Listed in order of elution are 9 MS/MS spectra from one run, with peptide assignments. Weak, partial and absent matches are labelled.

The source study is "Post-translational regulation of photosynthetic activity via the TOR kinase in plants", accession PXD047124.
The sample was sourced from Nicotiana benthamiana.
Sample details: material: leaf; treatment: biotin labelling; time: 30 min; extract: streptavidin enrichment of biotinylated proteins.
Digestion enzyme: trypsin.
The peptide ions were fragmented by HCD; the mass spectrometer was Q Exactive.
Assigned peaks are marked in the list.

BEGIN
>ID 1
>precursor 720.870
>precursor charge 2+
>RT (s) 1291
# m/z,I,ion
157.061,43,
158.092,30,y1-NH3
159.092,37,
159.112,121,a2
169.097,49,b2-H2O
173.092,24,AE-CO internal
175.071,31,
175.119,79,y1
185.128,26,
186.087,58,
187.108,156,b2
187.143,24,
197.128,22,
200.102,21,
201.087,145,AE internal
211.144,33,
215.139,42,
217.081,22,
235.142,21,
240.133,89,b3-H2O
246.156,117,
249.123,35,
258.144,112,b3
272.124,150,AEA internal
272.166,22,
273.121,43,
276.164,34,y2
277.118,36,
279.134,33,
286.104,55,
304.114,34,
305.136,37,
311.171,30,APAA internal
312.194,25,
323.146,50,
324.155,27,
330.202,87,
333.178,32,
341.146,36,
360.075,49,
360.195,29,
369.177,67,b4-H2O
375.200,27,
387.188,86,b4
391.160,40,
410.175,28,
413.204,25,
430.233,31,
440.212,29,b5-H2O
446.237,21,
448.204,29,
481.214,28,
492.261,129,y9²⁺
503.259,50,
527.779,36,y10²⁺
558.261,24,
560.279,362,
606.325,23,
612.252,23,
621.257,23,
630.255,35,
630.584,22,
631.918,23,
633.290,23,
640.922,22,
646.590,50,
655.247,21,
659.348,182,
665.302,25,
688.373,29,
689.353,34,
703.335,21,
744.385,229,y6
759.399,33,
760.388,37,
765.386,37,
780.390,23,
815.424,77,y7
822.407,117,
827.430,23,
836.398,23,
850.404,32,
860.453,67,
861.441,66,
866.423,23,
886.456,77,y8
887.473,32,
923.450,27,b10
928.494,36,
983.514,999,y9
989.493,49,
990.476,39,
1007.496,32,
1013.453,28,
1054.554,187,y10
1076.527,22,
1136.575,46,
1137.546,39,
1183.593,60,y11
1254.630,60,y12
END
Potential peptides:
* SVAEAPAAPELETR [99%]
Share of listed intensity explained: 50%

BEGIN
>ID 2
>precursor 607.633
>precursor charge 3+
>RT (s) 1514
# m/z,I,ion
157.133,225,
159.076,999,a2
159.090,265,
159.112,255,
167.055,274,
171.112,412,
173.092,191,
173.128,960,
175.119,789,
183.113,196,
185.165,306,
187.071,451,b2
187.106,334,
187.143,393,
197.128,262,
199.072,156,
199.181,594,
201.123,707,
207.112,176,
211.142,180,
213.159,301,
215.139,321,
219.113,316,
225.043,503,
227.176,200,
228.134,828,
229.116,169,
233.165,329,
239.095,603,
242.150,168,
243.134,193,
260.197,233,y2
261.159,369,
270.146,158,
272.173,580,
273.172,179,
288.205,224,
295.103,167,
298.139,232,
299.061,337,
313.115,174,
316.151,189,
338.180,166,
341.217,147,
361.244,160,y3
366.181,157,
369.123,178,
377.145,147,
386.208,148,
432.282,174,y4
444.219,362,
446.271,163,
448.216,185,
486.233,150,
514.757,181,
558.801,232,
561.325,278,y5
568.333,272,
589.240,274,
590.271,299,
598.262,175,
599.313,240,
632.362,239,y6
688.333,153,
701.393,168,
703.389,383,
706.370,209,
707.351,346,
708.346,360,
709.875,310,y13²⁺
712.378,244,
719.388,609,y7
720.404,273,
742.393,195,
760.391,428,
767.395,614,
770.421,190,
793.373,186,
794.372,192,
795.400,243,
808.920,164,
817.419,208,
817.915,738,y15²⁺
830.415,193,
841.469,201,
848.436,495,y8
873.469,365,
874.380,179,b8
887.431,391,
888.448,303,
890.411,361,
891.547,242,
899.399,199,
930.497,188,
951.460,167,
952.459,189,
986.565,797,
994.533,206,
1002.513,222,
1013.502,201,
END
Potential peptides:
* DATDDKVT[+27.9949]VESAEATLK [75%]
* DATDDK[+27.9949]VTVESAEATLK [5%]
The peaks do not settle the modification site.

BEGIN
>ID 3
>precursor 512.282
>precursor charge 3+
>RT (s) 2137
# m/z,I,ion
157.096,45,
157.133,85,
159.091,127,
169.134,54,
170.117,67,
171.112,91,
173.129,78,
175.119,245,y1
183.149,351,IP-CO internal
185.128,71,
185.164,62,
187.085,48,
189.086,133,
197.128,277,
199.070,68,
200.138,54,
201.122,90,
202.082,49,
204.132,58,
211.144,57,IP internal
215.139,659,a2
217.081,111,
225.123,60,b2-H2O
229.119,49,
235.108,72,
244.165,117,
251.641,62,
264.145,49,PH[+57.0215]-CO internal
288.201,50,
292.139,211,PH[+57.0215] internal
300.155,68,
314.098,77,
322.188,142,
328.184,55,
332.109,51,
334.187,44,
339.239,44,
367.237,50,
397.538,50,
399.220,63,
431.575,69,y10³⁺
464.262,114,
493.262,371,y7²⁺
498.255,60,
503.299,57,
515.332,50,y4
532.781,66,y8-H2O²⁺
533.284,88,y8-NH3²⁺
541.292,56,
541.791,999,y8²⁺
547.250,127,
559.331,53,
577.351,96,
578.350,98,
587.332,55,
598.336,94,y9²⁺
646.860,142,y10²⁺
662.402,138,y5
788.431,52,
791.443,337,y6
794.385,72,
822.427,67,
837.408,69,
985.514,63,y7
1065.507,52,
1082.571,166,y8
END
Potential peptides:
* EIPLPH[+57.0215]EFILNR [75%]

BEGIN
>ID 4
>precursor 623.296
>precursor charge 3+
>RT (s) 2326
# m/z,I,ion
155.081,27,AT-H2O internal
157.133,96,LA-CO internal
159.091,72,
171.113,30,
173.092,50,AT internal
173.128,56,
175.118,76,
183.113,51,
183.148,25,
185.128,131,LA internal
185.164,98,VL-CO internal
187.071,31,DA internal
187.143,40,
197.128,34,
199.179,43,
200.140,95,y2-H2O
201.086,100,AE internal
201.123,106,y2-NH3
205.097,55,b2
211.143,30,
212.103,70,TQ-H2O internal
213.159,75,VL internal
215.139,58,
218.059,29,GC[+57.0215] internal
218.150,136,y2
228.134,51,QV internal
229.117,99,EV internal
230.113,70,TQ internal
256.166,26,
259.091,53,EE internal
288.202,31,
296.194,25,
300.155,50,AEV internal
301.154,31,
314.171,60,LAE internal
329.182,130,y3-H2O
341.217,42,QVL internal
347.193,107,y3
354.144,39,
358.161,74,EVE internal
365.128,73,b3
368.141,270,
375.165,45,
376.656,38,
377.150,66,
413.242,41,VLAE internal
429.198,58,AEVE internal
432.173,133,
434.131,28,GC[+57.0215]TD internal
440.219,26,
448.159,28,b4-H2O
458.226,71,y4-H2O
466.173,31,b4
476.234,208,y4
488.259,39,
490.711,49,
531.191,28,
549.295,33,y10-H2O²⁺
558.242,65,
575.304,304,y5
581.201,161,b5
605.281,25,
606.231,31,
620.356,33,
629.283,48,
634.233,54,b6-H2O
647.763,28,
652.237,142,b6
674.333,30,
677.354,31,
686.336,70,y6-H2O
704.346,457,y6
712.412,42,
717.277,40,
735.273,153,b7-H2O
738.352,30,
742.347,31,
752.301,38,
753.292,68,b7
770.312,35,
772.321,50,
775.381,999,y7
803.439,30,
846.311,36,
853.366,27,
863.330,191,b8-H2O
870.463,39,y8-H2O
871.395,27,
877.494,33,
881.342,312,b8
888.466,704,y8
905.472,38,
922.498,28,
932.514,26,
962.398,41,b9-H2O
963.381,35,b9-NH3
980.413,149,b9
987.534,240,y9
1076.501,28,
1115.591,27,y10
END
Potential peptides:
* FGC[+57.0215]TDATQVLAEVEEAK [99%]
Share of listed intensity explained: 75%

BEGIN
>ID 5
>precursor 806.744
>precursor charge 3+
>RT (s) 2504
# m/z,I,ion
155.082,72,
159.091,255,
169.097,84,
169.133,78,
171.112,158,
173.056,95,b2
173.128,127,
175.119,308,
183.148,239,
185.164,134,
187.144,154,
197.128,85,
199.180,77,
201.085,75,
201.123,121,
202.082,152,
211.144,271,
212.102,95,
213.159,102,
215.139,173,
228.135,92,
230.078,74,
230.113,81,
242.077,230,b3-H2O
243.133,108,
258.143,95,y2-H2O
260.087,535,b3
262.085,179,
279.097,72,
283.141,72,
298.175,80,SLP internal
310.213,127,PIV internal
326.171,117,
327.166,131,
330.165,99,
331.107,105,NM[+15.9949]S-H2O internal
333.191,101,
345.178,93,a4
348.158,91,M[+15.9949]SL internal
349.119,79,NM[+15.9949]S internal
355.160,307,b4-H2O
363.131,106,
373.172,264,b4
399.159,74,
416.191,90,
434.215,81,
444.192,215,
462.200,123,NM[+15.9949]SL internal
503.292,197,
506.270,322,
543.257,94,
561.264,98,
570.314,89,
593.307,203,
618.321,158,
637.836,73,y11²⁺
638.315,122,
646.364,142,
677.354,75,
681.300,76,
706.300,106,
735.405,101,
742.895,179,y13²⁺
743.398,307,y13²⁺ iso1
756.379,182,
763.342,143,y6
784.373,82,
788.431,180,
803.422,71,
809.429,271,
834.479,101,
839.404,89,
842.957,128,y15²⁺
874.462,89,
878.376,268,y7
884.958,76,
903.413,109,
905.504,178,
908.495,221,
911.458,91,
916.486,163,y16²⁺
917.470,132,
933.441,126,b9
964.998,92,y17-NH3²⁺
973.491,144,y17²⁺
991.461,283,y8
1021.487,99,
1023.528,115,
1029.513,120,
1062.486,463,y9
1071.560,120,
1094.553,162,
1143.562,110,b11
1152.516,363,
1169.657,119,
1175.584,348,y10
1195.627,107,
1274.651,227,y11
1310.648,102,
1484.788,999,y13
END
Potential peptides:
* DGSIVNM[+15.9949]SLPIVLAIDDEDKEK with an M+1 precursor [99%]
Share of listed intensity explained: 40%

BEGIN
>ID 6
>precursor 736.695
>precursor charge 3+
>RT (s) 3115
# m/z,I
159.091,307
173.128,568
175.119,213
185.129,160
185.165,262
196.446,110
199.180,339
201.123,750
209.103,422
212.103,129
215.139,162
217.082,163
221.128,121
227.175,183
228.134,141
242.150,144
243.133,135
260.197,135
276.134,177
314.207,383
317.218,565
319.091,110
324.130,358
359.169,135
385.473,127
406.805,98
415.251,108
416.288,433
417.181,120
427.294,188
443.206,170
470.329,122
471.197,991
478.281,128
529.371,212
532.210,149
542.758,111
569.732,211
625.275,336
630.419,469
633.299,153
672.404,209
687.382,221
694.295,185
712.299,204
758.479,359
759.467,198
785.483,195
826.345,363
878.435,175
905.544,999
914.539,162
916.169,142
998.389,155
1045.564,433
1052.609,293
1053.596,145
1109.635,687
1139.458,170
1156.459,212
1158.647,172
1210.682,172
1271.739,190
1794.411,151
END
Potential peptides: no confident match

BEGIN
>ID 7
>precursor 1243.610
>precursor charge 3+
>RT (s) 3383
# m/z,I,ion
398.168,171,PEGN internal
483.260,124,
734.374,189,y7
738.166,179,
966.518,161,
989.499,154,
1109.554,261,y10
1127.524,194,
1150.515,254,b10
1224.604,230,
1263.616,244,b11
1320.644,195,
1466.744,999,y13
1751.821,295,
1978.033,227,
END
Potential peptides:
* KEDDGDTYLLLNGSGATPEGNIPFLDLFDINTGSK with an M+2 precursor [35%]
* KEDDGDTYLLLN[+0.9840]GSGATPEGNIPFLDLFDINTGSK with an M+1 precursor [15%]
* KEDDGDTYLLLNGSGATPEGN[+0.9840]IPFLDLFDINTGSK with an M+1 precursor [10%]
Deamidation and a 13C precursor both add about 1 Da.

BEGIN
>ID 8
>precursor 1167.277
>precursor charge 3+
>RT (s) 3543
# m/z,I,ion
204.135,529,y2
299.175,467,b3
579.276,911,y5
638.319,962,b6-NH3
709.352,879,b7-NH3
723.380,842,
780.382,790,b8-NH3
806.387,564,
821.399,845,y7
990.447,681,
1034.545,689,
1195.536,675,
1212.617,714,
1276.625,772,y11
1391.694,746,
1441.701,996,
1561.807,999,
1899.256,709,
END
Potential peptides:
* ANLQDLAALTGGQVITEELGLNLENVELDM[+15.9949]LGK with an M+2 precursor [55%]

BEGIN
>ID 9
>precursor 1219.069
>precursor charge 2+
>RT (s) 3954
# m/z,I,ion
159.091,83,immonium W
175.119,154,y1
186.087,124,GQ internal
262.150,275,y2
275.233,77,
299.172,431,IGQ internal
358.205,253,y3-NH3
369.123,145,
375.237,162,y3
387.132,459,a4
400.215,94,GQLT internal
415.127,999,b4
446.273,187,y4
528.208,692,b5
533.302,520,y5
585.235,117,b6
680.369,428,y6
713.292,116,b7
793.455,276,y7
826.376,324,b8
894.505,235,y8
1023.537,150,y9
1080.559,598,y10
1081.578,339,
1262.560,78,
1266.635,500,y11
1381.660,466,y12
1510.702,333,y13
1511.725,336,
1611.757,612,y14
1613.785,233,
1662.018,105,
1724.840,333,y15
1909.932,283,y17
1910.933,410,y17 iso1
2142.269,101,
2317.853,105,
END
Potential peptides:
* C[+39.9949]DGVIGQLTEDWGETLFSALSR [70%]